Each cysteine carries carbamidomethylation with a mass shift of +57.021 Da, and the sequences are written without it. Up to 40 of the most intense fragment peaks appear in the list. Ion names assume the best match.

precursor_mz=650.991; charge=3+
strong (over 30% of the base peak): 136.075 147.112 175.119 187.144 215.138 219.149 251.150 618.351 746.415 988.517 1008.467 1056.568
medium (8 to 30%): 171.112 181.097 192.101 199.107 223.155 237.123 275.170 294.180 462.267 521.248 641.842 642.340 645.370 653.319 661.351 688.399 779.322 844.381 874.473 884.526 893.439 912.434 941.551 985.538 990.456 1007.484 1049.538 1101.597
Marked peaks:
147.112 → y1
275.170 → y3
661.351 → y7
893.439 → y9
1007.484 → y10
215.138 → b2
990.456 → y10-NH3
187.144 → a2
Top candidate: TIEGSGSAQINTMELSGGAK, 90%
PTMs: none
Chemical formula: C79H135N23O32S
Monoisotopic mass: 1949.9364 Da
Matched intensity: 18%
Bonds covered: 6 of 19
Neutral mass: 1949.951 Da
Stretches of unproven order: T1-I2, E3-I10, T12-M13, E14-G17, G18-A19

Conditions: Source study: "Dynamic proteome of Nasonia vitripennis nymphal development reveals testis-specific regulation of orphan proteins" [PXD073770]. Origin (species): Nasonia vitripennis. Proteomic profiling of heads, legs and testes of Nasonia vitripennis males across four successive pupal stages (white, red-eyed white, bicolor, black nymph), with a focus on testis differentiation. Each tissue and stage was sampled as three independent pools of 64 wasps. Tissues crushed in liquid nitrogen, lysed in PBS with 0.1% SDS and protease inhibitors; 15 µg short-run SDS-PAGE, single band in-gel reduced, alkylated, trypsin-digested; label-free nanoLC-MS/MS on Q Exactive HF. The digest was prepared with trypsin. Spectra from Q Exactive HF.